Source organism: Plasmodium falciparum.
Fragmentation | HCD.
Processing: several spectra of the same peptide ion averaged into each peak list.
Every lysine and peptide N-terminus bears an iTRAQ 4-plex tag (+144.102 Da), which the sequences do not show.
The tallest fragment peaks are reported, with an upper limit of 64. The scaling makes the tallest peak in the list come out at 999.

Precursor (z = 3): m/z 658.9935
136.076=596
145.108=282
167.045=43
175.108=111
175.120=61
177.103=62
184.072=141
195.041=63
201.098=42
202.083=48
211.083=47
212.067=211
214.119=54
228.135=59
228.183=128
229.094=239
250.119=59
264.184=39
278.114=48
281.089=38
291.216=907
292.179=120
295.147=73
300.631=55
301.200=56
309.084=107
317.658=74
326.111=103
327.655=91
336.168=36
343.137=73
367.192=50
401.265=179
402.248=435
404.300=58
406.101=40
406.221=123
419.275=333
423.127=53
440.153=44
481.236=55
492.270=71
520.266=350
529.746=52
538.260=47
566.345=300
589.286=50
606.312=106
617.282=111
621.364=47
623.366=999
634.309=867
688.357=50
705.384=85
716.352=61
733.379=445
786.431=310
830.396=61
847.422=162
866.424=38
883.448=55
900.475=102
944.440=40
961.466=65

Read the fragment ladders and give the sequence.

Neutral mass 1973.959 Da (precursor m/z 658.9935, 3+).

y ions read from the C-terminal end; the starting point is water plus a proton (19.018):
y1 291.216: +272.198 = K(+144.10)
y2 419.275: +128.059 = Q
y3 566.345: +147.070 = F
y4 623.366: +57.021 = G
y5 786.431: +163.065 = Y
y6 900.475: +114.044 = N
Taking the last y ion from MH+ leaves 1074.49 = a gap (residues unknown)

Here is the b series, read from the N-terminus and starting from a proton (1.007):
b1 292.179: +291.172 = F with the terminal +144.10
b2 406.221: +114.042 = N
b3 520.266: +114.045 = N
b4 634.309: +114.043 = N
b5 733.379: +99.070 = V
b6 847.422: +114.043 = N
b7 961.466: +114.044 = N

b 961.466 plus y 900.475 differs from the neutral mass plus two protons by 114.03 = N

So the match is FNNNVNNNNYGFQK, and its mass works out to 1973.959 Da.

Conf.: 99%
Interpreted peaks: {"136.076": "imm. Y", "145.108": "intact tag", "201.098": "internal NN-28", "214.119": "internal NV", "229.094": "internal NN", "250.119": "internal NY-28", "264.184": "a1", "278.114": "internal NY", "291.216": "y1", "292.179": "b1", "343.137": "internal NNN", "401.265": "y2-18", "402.248": "y2-17", "406.221": "b2", "419.275": "y2", "492.270": "a3", "520.266": "b3", "566.345": "y3", "606.312": "a4", "617.282": "b4-17", "623.366": "y4", "634.309": "b4", "705.384": "a5", "716.352": "b5-17", "733.379": "b5", "786.431": "y5", "830.396": "b6-17", "847.422": "b6", "883.448": "y6-17", "900.475": "y6", "944.440": "b7-17", "961.466": "b7"}